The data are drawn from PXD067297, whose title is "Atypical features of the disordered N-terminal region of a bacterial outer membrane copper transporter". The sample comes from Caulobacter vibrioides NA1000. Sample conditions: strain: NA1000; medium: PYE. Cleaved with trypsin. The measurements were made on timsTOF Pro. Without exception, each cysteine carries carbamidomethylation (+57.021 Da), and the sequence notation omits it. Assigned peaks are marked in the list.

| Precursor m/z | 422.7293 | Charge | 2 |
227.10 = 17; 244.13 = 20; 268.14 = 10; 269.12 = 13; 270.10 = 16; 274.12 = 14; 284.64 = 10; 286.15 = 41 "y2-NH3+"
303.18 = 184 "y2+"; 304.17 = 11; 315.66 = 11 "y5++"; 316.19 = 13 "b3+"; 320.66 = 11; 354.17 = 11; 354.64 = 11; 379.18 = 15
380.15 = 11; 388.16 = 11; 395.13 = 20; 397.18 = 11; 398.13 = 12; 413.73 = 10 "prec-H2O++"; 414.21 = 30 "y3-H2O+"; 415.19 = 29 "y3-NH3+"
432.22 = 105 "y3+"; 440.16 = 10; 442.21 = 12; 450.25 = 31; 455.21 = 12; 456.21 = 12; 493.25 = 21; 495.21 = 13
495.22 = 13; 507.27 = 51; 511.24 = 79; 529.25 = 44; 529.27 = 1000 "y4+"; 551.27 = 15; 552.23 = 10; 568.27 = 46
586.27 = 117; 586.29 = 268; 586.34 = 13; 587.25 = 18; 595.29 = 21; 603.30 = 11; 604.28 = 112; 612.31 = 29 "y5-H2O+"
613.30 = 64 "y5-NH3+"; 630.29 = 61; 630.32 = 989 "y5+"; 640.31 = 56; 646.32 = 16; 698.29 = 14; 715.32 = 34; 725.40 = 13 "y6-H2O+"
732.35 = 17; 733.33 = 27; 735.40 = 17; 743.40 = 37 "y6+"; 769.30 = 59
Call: TITPEQR
Chance of being right: 95%
PTMs: none
Theoretical neutral mass: 843.4450 Da
Matched intensity: 64%
Cleavages seen: 5 of 6
Species: Caulobacter vibrioides
Precursor neutral mass: 843.444 Da